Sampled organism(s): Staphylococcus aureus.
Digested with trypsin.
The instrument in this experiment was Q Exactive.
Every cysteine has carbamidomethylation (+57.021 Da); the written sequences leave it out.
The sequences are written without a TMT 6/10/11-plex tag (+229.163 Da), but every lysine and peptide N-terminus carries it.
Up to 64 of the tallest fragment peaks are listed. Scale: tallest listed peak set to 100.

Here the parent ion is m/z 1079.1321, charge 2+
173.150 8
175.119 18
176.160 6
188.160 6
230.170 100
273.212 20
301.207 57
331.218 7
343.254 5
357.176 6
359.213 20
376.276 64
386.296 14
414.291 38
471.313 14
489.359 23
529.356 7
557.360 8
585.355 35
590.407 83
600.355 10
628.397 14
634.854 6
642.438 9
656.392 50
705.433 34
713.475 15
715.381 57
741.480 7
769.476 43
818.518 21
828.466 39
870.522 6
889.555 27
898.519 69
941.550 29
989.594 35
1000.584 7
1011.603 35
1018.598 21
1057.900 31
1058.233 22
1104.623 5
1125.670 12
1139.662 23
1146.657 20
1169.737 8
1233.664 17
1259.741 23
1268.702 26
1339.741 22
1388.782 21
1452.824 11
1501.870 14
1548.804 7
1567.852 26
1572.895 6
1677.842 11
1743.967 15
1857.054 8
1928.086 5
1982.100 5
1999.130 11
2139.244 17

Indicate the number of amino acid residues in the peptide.
16 amino acid residues.

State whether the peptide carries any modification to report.
The answer is no.

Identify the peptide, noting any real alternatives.
AIGNALELQEAIDTLK
Certainty: 99%

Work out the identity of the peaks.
{"230.170": "whole tag", "590.407": "y3", "898.519": "b7", "376.276": "y1", "301.207": "b1", "656.392": "b5", "769.476": "b6", "414.291": "b2", "1011.603": "b8", "585.355": "b4", "705.433": "y4", "889.555": "y6", "1567.852": "b13", "1268.702": "b10", "1259.741": "y9", "1139.662": "b9", "489.359": "y2", "1339.741": "b11", "818.518": "y5", "1018.598": "y7", "1388.782": "y10", "1146.657": "y8", "273.212": "a1", "1743.967": "y14", "1501.870": "y11", "471.313": "b3", "628.397": "a5", "386.296": "a2", "1452.824": "b12", "1857.054": "y15", "557.360": "a4", "741.480": "a6", "1000.584": "y7-H2O", "870.522": "a7", "1572.895": "y12"}

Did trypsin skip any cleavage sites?
Count: 0.

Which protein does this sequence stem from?
Pyrimidine-nucleoside phosphorylase (pdp, Q99SC3), residues 246 to 261.